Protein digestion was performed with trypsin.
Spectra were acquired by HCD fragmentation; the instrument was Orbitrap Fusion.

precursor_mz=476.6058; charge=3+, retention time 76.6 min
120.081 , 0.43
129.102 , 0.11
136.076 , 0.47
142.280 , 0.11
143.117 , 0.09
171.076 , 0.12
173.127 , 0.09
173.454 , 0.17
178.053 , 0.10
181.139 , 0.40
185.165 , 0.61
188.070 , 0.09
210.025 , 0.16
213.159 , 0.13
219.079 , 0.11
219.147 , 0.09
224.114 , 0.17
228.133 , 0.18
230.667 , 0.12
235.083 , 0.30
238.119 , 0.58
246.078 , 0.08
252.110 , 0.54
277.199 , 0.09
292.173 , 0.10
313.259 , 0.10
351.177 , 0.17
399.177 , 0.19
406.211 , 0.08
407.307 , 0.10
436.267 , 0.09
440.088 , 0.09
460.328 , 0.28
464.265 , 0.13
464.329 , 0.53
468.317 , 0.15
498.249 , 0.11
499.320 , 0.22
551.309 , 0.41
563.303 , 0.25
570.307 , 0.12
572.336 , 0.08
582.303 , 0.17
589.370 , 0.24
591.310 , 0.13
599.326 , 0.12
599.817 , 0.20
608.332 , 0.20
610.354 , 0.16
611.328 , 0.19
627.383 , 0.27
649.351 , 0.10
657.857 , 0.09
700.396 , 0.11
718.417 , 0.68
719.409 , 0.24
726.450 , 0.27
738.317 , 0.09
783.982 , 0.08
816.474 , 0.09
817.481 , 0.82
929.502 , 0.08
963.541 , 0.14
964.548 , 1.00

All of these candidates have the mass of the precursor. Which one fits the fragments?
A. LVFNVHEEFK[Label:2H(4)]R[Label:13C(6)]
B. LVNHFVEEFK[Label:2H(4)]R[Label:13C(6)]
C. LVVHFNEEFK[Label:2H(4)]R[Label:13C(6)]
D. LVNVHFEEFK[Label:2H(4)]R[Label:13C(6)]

LVNHFVEEFK[Label:2H(4)]R[Label:13C(6)], candidate B.

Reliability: 99%
Identified fragments: y(1) +R[Label:13C(6)] at 181.139 | y(2) +K[Label:2H(4)] at 313.259 | y(3) +F at 460.328 | y(3)++ at 230.667 | y(4) +E at 589.370 | y(5) +E at 718.417 | y(6) +V at 817.481 | y(7) +F at 964.548 | y(8)++ +H at 551.309 | y(9)++ +N at 608.332 | y(10)++ +V at 657.857 | b(2) +LV at 213.159 | b(4) +NH at 464.265 | b(5) +F at 611.328 | y(4)-NH3 at 572.336 | y(5)-H2O at 700.396 | y(9)-H2O++ at 599.326 | y(9)-NH3++ at 599.817 | y(10)-NH3++ at 649.351 | a(2) at 185.165 | a(4) at 436.267 | internal-NH-CO at 224.114 | internal-NH at 252.110 | internal-VNH at 351.177 | internal-NHF at 399.177 | internal-VNHF at 498.249 | imm(F) at 120.081